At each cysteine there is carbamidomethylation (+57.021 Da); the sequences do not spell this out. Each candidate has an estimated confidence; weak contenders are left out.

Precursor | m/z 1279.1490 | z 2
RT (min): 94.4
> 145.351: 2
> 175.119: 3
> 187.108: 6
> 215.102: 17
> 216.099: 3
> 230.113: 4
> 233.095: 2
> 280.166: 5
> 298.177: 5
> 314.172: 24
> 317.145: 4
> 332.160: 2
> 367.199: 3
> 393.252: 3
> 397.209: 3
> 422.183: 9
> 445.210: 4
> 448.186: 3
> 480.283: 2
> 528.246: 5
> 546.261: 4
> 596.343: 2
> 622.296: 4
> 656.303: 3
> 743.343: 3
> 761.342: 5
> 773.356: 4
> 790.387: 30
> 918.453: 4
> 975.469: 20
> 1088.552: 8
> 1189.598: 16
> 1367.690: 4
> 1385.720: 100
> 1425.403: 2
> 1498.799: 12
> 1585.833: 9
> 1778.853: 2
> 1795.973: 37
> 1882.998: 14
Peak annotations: 175.119 is y1; 187.108 is a2; 215.102 is b2; 216.099 is int. QS; 230.113 is int. TQ; 233.095 is int. MT; 280.166 is int. SPL-H2O; 298.177 is int. SPL; 314.172 is b3; 317.145 is int. TQS; 422.183 is y3; 445.210 is b4; 448.186 is int. MTQS; 528.246 is b5-H2O; 546.261 is b5; 596.343 is int. PVTLGQ; 622.296 is y5; 656.303 is b6-H2O; 743.343 is b7-H2O; 761.342 is b7; 773.356 is y7-NH3; 790.387 is y7; 918.453 is y8; 975.469 is y9; 1088.552 is y10; 1189.598 is y11; 1367.690 is y13-H2O; 1385.720 is y13; 1498.799 is y14; 1585.833 is y15; 1795.973 is y17; 1882.998 is y18
Putative peptide: DVVMTQSPLSLPVTLGQPASISCR picked at isotope +1
Assignment confidence: 0.90
Modified residues: only the fixed ones
Elemental formula: C109H186N30O36S2
Cleavages seen: 17 of 23
Observed mass: 2556.283 Da (M+1 peak)

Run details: The sample is from Homo sapiens. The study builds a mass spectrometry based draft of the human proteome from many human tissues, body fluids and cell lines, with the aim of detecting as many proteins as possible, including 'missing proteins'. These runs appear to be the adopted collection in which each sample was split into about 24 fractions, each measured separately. Fragmentation used: HCD.